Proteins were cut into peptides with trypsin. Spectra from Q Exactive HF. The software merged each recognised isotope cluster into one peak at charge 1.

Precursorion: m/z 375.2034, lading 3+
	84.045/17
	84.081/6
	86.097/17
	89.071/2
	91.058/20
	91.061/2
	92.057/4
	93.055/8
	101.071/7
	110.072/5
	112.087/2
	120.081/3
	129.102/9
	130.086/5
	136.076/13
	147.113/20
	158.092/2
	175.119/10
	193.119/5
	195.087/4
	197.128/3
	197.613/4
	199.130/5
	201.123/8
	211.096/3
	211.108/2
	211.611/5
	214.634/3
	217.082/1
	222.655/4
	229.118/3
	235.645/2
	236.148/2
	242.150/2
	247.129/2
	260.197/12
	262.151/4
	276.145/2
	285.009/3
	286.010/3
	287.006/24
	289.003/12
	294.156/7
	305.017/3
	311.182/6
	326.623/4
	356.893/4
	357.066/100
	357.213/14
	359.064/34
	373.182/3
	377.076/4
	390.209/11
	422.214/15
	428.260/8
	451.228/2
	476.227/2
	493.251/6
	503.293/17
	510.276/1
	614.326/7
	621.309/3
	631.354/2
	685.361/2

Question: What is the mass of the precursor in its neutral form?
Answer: By the relation M = (m/z − 1.00728) × 3, M is 1122.588 Da.

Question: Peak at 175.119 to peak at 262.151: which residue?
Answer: Peak-to-peak difference 87.032; matches serine (S), residue mass 87.032.

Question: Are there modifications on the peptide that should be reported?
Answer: No, none to report.

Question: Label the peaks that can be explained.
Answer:
175.119	y(1)
262.151	y(2)
390.209	y(3)
503.293	y(4)
631.354	y(5)
195.087	b(2)
294.156	b(3)
422.214	b(4)
211.611	b(4)^2+
493.251	b(5)
247.129	b(5)^2+
621.309	b(6)
158.092	y(1)-NH3
373.182	y(3)-NH3
614.326	y(5)-NH3
685.361	y(6)-NH3
276.145	b(3)-H2O
476.227	b(5)-NH3
84.045	immonium Q-NH3
86.097	immonium L/I
101.071	immonium Q
110.072	immonium H
112.087	immonium R-NH3

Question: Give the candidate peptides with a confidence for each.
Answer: HGVQAQLQSR
Posterior probability: 99%
Could also be: none close

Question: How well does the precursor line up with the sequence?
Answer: The mass error is -0.9 ppm, as the calculated m/z is 375.2037.

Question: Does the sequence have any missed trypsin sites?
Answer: Zero.